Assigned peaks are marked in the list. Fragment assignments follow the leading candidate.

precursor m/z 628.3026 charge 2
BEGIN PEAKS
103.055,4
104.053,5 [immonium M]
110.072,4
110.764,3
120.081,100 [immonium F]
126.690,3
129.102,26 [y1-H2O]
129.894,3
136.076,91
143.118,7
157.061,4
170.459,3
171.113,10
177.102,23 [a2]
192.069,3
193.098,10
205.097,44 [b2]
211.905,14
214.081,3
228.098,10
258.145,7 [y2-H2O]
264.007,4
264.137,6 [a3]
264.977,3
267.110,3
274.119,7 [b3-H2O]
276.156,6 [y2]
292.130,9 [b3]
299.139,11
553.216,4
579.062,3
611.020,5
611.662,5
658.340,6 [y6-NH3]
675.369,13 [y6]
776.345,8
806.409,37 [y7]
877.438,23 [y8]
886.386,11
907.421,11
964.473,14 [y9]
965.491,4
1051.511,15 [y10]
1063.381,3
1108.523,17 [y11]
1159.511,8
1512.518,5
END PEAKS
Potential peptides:
  FGSSAMQSAIEK - confident
Mods: none
Cleavages seen: 7 of 11
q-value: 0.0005
From protein: Putative cysteine ligase BshC (bshC, P55342)
Protein positions: 67-78
Organism: Bacillus subtilis
Precursor neutral mass: 1254.591 Da

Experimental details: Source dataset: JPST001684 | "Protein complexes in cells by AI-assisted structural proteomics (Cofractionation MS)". The sample was prepared from Bacillus subtilis subsp. subtilis str. 168. Digestion: trypsin. Note that the instrument was Q Exactive.